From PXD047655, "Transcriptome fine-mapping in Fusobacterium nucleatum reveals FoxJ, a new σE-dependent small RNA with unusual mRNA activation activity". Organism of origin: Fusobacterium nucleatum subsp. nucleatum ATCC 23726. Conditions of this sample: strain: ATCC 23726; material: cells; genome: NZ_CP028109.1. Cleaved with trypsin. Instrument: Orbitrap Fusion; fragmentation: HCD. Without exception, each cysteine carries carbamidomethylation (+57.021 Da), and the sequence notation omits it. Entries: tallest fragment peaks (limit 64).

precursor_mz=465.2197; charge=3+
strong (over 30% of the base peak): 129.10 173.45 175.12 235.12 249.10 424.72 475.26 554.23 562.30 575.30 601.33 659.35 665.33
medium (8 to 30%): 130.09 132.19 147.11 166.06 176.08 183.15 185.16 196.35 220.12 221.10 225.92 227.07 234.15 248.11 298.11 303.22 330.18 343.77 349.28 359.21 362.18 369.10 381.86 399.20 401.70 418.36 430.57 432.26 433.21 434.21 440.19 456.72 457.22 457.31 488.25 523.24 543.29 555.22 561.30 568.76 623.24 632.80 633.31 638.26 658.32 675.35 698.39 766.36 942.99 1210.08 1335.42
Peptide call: EDGRNFNEERK (confidence 0.99)
PTMs: none
Formula: C56H88N20O22
Error: -0.7 ppm
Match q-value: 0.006
Source protein: Multifunctional fusion protein (rph, D5RCS6)
Residues: 4-14
Taxon: Fusobacterium nucleatum
Neutral mass: 1392.637 Da
Residues whose order the peaks leave open: E1-D2, G3-F6
Peaks accounted for:
ion	m/z
y1-H2O	129.10
y1-NH3	130.09
y1	147.11
b2-H2O	227.07
y2	303.22
y3	432.26
b4-H2O	440.19
y4-H2O	543.29
b5-H2O	554.23
b5-NH3	555.22
y4	561.30
y9++	575.30
y5-NH3	658.32
y5	675.35